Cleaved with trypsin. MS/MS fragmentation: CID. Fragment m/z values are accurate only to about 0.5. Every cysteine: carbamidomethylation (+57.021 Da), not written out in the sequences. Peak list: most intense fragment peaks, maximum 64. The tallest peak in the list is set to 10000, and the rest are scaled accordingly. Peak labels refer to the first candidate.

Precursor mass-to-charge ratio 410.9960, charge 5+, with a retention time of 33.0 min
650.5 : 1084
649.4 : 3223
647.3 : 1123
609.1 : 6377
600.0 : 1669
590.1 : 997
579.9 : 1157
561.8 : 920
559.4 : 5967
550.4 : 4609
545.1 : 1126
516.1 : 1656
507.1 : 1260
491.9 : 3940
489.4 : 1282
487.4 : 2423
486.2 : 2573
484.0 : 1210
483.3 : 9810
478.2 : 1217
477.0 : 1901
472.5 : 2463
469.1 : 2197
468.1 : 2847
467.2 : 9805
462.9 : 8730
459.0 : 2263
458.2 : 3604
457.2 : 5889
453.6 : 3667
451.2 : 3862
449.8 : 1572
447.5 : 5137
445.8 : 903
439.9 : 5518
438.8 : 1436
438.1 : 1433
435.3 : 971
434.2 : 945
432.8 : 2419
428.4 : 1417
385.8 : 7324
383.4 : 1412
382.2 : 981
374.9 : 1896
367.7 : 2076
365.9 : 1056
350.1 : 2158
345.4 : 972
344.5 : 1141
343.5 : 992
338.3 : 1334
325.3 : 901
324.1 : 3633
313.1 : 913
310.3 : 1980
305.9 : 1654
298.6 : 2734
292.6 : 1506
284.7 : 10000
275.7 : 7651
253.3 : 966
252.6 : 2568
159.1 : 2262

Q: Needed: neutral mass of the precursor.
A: The expression (m/z − 1.00728) × 5 evaluates to 2049.944 Da.

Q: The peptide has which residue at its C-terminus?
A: Lysine, written K.

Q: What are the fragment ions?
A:
* 516.1 = y8++
* 559.4 = y9++
* 609.1 = y10++
* 324.1 = b3+
* 647.3 = b5+
* 579.9 = b10++
* 457.2 = b12+++
* 159.1 = a2+
* 550.4 = y4-H2O+ or y9-H2O++

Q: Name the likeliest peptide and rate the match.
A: SVHYCSTVSHPLDFHHK 99%

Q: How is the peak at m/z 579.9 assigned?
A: The signal at m/z 579.9 is annotated b10++: the first 10 residues (SVHYCSTVSH), charge 2+.